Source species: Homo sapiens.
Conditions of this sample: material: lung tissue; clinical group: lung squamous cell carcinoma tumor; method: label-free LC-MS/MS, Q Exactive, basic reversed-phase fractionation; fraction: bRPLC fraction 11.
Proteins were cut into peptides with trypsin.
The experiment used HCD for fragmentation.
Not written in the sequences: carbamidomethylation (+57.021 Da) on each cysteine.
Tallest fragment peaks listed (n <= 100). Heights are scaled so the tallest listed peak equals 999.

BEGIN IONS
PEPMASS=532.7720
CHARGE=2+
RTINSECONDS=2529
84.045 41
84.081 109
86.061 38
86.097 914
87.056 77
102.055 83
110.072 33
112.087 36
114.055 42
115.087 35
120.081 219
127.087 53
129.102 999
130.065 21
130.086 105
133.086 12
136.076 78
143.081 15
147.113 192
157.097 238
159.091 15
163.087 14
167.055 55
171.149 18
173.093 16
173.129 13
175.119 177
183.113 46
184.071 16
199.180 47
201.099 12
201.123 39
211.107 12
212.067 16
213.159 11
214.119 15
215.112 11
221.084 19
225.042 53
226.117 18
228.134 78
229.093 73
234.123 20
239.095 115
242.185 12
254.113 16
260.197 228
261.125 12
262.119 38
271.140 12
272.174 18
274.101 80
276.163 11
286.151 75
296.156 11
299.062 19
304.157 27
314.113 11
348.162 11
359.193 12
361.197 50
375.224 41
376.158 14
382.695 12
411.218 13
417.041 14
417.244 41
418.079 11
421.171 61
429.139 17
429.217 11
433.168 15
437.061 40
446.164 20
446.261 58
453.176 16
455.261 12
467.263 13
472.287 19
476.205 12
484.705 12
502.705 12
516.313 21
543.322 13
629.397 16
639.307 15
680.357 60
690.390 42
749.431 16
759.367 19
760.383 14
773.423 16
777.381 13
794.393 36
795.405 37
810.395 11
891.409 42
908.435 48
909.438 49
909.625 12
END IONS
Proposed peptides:
1. [+43.0058]-INNFSADIK, probability 0.99
PTMs: carbamylation on the N-terminus; Calculated monoisotopic mass: 1063.5298 Da; Protein: Plastin-3 (PLS3, P13797); Protein positions: 289-297; Organism: Homo sapiens; Precursor neutral mass: 1063.529 Da; Order not shown by the fragments: F4-S5
Matched peaks: [(84.081, "Imm-K-NH3"), (86.097, "Imm-L/I"), (87.056, "Imm-N"), (120.081, "Imm-F"), (129.102, "a1"), (130.086, "y1-NH3"), (147.113, "y1"), (157.097, "b1"), (201.099, "int. NN-CO"), (229.093, "int. NN"), (234.123, "int. NF-CO"), (242.185, "y2-H2O"), (254.113, "b2-NH3"), (260.197, "y2"), (262.119, "int. NF"), (271.140, "b2"), (274.101, "int. SAD"), (375.224, "y3"), (376.158, "int. NNF"), (421.171, "int. FSAD"), (446.261, "y4"), (680.357, "y6"), (777.381, "y7-NH3")]